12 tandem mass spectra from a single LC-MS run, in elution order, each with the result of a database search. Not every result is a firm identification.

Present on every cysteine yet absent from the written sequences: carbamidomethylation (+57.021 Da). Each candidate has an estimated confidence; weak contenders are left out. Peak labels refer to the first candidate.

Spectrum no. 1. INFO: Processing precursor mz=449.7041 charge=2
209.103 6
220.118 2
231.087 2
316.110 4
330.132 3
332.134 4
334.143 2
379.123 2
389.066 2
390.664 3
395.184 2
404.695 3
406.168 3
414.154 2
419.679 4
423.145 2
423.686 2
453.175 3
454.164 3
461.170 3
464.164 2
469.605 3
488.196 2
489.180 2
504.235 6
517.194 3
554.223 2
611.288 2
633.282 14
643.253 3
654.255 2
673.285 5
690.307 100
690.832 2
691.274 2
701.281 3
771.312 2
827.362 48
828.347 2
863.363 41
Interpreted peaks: y6 690.307, y7 827.362, b2 209.103, y4 504.235, y6-NH3 673.285, int DVD 330.132
Rank 1: AHDADVDR - 55%

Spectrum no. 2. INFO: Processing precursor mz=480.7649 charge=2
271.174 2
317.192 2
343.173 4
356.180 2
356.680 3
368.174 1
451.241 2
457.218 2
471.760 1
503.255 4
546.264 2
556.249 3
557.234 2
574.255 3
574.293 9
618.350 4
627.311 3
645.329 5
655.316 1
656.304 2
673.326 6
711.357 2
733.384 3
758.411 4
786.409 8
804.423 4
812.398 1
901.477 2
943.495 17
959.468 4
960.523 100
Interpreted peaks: precursor 960.523, b8 786.409, b7 673.326, a7 645.329, y6 618.350, a8 758.411, y8 804.423, b3 343.173, b6 574.255, y7 733.384, b6-H2O 556.249, b7-NH3 656.304, b6-NH3 557.234, y2-NH3 271.174, a6 546.264, b7-H2O 655.316, precursor-H2O++ 471.760
Rank 1: RADGSSVLR - 99%
Share of listed intensity explained: 74%

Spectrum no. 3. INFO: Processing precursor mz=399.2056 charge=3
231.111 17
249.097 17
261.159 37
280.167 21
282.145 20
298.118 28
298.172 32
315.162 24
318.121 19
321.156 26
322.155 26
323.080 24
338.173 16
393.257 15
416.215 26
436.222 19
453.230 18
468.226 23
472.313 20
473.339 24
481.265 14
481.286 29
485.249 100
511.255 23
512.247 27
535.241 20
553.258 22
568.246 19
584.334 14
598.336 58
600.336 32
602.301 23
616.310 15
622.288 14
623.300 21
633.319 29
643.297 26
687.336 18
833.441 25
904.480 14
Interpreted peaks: y3 485.249, y4 598.336, y2-NH3 321.156, y3-NH3 468.226, b8++ 511.255
Rank 1: QFGQHIFYR - 90%
Share of listed intensity explained: 23%

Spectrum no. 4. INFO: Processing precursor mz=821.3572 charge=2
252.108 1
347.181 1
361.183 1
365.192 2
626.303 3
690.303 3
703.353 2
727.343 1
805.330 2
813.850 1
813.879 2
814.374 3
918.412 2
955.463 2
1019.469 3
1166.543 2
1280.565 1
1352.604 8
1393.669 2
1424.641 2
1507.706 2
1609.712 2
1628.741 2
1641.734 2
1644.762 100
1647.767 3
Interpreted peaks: y14 1352.604, y3 365.192
Rank 1: SMAPVGAGASMADMM(+15.99)AK - 30%; else SMAPVGAGASM(+15.99)ADMMAK - 15%; else SMAPVGAGASMADM(+15.99)MAK - 10%

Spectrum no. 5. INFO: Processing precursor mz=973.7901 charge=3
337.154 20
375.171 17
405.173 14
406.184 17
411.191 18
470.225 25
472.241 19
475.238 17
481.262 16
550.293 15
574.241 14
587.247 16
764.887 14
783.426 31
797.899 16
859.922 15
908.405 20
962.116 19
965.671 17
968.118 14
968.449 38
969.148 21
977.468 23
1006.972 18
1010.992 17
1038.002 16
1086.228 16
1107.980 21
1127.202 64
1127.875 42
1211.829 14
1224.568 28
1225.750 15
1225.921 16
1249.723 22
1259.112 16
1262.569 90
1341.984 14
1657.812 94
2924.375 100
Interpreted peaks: b14 1657.812, y11 1262.569, precursor-NH3+++ M+1 968.449, int KPED 470.225, y8 908.405, int EDKV 472.241, y7++ 411.191, y3 475.238, b5-NH3 587.247, y10-H2O++ 574.241, b3 405.173, precursor-NH3+++ 968.118
Rank 1: EFQAQELKPEDKVDPQESGMASNWR - 60%

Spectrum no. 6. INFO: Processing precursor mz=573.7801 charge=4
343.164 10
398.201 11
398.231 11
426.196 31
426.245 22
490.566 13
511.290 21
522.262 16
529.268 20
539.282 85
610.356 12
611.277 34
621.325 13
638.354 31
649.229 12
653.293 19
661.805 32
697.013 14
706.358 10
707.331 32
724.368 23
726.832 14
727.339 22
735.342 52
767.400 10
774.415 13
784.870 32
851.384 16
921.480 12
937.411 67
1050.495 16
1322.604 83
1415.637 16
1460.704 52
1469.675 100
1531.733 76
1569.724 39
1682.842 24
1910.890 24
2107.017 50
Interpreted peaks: y14 1469.675, int PVDNI 539.282, y13 1322.604, y9 937.411, y7 735.342, y20 2107.017, b6 611.277, b7-NH3 707.331, y15++ 784.870, y13++ 661.805, int PVDN 426.196, int PVDNIV 638.354, y18 1910.890, b7 724.368, y4 426.245, y14-NH3++ M+1 727.339, y13-NH3++ 653.293, y10 1050.495, y14-NH3++ 726.832, y14+++ 490.566, b7-H2O 706.358
Rank 1: GQPVDNIVFGNTLSDDGHHAAK - 90%
Share of listed intensity explained: 67%

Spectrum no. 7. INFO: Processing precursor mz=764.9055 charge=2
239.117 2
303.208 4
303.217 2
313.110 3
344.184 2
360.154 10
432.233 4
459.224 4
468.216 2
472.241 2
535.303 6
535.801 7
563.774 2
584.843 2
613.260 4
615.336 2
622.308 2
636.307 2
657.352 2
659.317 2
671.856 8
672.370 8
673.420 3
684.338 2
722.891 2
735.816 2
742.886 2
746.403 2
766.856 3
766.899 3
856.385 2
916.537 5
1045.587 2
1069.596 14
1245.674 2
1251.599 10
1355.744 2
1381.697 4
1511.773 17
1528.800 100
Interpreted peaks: precursor 1528.800, b11-H2O 1251.599, y12++ 671.856, y8 916.537, b5 613.260, y6 673.420, y11 1245.674, b7 856.385, y9 1045.587
Rank 1: WPEAEKDLQTALK - 90%
Share of listed intensity explained: 53%

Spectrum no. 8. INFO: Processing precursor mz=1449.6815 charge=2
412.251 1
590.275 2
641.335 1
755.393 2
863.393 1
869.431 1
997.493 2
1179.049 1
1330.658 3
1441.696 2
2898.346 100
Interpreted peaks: precursor 2898.346, b13 1330.658, b7 755.393, y5 590.275, b10 997.493, y7 863.393, b8 869.431
Rank 1: EVDALINNAGYGLPGTYDATSWEDQAK - 60%

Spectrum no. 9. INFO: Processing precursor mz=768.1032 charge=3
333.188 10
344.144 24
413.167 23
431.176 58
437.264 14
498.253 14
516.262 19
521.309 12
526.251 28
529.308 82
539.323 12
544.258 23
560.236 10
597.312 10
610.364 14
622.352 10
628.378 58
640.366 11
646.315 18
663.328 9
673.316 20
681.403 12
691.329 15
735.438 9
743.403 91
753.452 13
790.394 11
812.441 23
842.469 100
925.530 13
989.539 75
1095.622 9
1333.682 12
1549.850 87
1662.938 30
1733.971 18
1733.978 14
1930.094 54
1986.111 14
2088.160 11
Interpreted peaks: y16 1549.850, y20 1930.094, y17 1662.938, y8 812.441, y18 1733.971, y6 610.364, y9 925.530, b8 753.452, y7 681.403, b7 640.366, y22 2088.160, b7-H2O 622.352, y11 1095.622, b8-H2O 735.438
Rank 1: LTTGPVALPQASAGLLMAHAAALK - 90%
Share of listed intensity explained: 29%
Further peaks fit a co-eluting peptide: SIDDLFVDVPVSAR (2+, m/z 766.90): y3 333.188, b4 431.176, y5 529.308, b5 544.258, y6 628.378, b6 691.329, y7 743.403, b7 790.394, y8 842.469, y9 989.539

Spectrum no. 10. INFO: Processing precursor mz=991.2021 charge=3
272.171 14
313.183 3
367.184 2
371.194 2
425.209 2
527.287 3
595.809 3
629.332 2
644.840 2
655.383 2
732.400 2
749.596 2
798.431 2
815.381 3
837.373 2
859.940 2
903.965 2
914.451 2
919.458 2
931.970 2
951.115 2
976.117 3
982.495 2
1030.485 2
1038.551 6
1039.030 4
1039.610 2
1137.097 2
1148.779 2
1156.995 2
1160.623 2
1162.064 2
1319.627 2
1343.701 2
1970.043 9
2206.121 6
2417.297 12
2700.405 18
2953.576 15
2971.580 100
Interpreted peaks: precursor 2971.580, b25 2700.405, y2 272.171, y22 2417.297, y19++ 1038.551, b3 313.183, y11++ 644.840, b4-NH3 425.209
Rank 1: QLAELVLELTGSQSTIVHRPLPSDDPR - 60%

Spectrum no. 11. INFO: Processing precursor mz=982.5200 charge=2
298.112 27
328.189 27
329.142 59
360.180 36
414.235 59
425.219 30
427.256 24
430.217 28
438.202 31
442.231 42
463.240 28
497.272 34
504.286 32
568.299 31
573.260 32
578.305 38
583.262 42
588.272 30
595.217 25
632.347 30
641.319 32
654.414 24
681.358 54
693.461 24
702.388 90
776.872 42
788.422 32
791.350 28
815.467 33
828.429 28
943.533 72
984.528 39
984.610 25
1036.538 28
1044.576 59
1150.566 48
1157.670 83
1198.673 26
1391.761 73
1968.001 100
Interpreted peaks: y6 702.388, y10 1157.670, y12 1391.761, y8 943.533, b3 329.142, a4 414.235, y9 1044.576, b4 442.231, y7 815.467, b5 573.260
Rank 1: VDNLMYAITQLAQTNLR - 99%
Share of listed intensity explained: 37%

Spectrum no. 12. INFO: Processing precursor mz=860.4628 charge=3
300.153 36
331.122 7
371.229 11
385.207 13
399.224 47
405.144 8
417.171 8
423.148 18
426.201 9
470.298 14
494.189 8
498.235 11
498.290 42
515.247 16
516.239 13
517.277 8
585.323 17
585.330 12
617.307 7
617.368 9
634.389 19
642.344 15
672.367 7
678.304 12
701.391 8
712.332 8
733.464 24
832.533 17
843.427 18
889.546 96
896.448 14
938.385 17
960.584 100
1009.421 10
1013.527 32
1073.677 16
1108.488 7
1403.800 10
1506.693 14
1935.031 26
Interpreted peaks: y9 960.584, y8 889.546, b4 399.224, b5 498.290, b3 300.153, b12 1013.527, y6 733.464, y5 634.389, int YGSD 423.148, b10 843.427, y7 832.533, b6 585.323, y10 1073.677, b7 642.344, b11-H2O 896.448, b17 1506.693, a5 470.298, a4 371.229, y14 1403.800, y5-NH3 617.368, int GSDA 331.122
Rank 1: AIDVVSGGGSAVYGSDAIAGVVNFILK - 99%
Share of listed intensity explained: 74%

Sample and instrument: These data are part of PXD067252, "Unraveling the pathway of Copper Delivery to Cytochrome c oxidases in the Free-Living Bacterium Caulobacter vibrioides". This sample is of Caulobacter vibrioides NA1000 origin. Conditions of this sample: strain: NA1000; material: whole cells. The protein sample was treated with trypsin for digestion. What were the spectra measured on? timsTOF Pro.